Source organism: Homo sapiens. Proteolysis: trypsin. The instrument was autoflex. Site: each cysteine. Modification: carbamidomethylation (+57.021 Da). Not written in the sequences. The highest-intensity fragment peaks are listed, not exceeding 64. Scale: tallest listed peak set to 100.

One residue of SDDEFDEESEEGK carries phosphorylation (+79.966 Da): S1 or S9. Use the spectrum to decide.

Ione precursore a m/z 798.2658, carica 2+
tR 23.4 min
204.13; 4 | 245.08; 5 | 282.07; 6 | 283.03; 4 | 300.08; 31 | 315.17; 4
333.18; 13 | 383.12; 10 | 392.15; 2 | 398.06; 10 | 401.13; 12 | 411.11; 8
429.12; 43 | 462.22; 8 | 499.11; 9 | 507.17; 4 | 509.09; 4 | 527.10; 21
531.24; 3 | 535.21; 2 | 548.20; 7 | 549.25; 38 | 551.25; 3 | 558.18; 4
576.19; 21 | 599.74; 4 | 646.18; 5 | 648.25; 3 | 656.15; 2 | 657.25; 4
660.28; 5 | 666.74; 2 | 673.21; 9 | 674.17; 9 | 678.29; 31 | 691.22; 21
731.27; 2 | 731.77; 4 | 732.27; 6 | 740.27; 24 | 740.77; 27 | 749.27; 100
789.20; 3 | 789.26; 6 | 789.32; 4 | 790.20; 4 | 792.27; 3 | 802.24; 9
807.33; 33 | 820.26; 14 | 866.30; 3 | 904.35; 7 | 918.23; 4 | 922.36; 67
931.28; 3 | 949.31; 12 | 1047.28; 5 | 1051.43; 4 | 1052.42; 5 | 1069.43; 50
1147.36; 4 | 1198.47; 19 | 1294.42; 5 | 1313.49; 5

The site that agrees with y5 at 549.25, y8 at 922.36 and y9 at 1069.43 is S1 and not S9. The answer is S1, corresponding to S(+79.97)DDEFDEESEEGK.

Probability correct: 0.99
Assigned peaks: 204.13 = y2; 245.08 = internal DE; 283.03 = b2; 300.08 = b3-H3PO4; 315.17 = y3-H2O; 333.18 = y3; 392.15 = internal DEF; 398.06 = b3; 429.12 = b4-H3PO4; 462.22 = y4; 499.11 = a4; 507.17 = internal DDEF; 509.09 = b4-H2O; 527.10 = b4; 531.24 = y5-H2O; 535.21 = y9²⁺; 549.25 = y5; 576.19 = b5-H3PO4; 599.74 = y10²⁺; 646.18 = a5; 648.25 = y11-H2O²⁺; 656.15 = b5-H2O; 657.25 = y11²⁺; 660.28 = y6-H2O; 674.17 = b5; 678.29 = y6; 691.22 = b6-H3PO4; 749.27 = p-H3PO4²⁺; 789.20 = b6; 789.26 = p-H2O²⁺; 789.32 = y7-H2O; 807.33 = y7; 820.26 = b7-H3PO4; 904.35 = y8-H2O; 918.23 = b7; 922.36 = y8; 949.31 = b8-H3PO4; 1047.28 = b8; 1069.43 = y9; 1198.47 = y10; 1294.42 = b11-H3PO4; 1313.49 = y11